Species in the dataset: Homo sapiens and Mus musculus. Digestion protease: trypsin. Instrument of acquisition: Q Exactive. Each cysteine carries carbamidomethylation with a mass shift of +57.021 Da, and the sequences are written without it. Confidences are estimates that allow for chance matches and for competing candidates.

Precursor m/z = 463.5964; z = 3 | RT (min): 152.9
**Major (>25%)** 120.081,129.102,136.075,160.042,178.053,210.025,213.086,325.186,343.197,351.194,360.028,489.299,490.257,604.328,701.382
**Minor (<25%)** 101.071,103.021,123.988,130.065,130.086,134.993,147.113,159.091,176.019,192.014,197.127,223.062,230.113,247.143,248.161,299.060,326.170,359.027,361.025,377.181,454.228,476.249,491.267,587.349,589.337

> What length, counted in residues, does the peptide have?
It contains 12 residues.

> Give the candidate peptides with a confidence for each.
ITQFVVPDLQTK [almost certain, 99%]

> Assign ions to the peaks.
- 101.071: immonium Q
- 120.081: immonium F
- 129.102: y1-18
- 130.086: y1-17
- 147.113: y1
- 197.127: b2-18
- 213.086: internal PD
- 230.113: internal TQ
- 247.143: internal FV
- 248.161: y2
- 325.186: b3-18
- 326.170: b3-17
- 343.197: b3
- 351.194: y6(2+)
- 377.181: internal TQF
- 454.228: internal PDLQ
- 476.249: internal TQFV
- 489.299: y4
- 589.337: b5
- 604.328: y5
- 701.382: y6

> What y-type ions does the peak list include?
y1, y2, y4, y5 and y6.

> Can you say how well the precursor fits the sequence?
The calculated value is m/z 463.5976, and the resulting error is -2.7 ppm.